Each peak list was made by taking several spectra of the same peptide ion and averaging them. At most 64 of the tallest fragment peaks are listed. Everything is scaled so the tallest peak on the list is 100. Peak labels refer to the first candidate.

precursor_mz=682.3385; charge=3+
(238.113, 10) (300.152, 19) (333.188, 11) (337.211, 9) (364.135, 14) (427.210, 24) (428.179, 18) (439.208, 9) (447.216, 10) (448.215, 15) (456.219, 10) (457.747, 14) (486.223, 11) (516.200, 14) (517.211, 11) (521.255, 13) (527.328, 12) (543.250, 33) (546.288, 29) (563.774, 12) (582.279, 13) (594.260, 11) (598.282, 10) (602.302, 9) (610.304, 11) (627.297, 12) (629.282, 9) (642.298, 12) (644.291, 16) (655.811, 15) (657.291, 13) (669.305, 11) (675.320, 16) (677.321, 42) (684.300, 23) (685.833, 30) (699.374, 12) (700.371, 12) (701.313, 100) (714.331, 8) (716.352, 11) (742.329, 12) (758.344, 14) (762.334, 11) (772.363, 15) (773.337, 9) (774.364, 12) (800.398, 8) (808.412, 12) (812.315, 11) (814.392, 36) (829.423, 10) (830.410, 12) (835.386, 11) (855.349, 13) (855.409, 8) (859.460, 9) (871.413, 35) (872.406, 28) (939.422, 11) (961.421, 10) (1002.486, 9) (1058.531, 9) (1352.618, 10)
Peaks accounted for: 486.223 is y5, 543.250 is y6, 644.291 is y7, 701.313 is y8, 814.392 is y9, 871.413 is y10, 685.833 is y15++, 300.152 is b3, 447.216 is b4, 546.288 is b5, 675.320 is b6, 772.363 is b7, 427.210 is y10-H2O++, 872.406 is y10 M+1
Peptide candidates:
#1 AVEFVEPGMTLGLGTGSTAAH, 0.99
Mods: none
Formula: C89H141N23O30S
Theoretical neutral mass: 2043.9935 Da
Order taken from the database: A1-E3, G8-L11, S17-H21

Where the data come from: Sample from Zea mays. For these spectra the fragmentation method was CID.